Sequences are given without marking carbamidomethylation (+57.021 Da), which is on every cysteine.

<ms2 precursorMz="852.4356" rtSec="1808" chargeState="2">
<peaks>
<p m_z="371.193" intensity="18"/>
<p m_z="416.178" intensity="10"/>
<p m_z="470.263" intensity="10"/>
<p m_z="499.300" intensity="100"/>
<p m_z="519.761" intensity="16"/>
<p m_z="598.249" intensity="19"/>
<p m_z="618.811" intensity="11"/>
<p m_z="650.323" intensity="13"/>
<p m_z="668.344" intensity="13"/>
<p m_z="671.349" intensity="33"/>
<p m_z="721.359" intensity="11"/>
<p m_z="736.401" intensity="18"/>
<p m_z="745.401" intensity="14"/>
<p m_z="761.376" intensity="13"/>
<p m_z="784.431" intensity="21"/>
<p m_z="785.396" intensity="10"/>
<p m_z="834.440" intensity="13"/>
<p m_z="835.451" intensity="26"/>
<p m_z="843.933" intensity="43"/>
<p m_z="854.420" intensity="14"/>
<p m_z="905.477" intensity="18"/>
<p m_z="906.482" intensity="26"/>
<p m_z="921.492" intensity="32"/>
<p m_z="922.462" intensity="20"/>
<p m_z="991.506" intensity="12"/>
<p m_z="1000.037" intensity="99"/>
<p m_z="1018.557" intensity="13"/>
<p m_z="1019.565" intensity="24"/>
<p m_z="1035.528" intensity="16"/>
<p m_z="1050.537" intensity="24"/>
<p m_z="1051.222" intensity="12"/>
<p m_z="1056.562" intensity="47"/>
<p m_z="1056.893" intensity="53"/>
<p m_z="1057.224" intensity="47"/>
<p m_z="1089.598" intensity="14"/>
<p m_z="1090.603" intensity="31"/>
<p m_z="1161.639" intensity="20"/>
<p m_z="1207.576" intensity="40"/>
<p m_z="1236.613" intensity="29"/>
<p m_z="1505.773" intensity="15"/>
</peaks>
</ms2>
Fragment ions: 598.249 [b6-NH3]; 905.477 [y9]; 1089.598 [y11]; 1018.557 [y10]; 650.323 [y6]; 834.440 [y8]; 721.359 [y7]; 416.178 [b4]
Best hit: QATDQAALALATEMAAK
Est. probability: 90%
Not ruled out: nothing close
PTMs: none; Elemental formula: C71H122N20O26S; Error: +0.4 ppm; Explained intensity: 11%; Cleavages seen: 7 of 16; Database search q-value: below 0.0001; Protein's organism: Myxococcus xanthus; Observed mass: 1702.857 Da
Likely co-fragmented peptide: ALADVWEHLGDPVQR (2+, m/z 853.43): 371.193 [b4]; 470.263 [b5]; 499.300 [y4]; 671.349 [y6]; 784.431 [y7]; 921.492 [y8]; 1035.528 [b9]; 1050.537 [y9]; 1207.576 [b11]; 1236.613 [y10]

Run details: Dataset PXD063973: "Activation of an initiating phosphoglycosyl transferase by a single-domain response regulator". The sample was obtained from Myxococcus xanthus DK 1622. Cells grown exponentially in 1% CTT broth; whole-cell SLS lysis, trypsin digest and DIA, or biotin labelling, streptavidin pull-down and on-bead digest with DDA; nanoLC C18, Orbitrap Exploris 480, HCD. Digestion protease: trypsin. Instrument and fragmentation method: Orbitrap Exploris 480, HCD.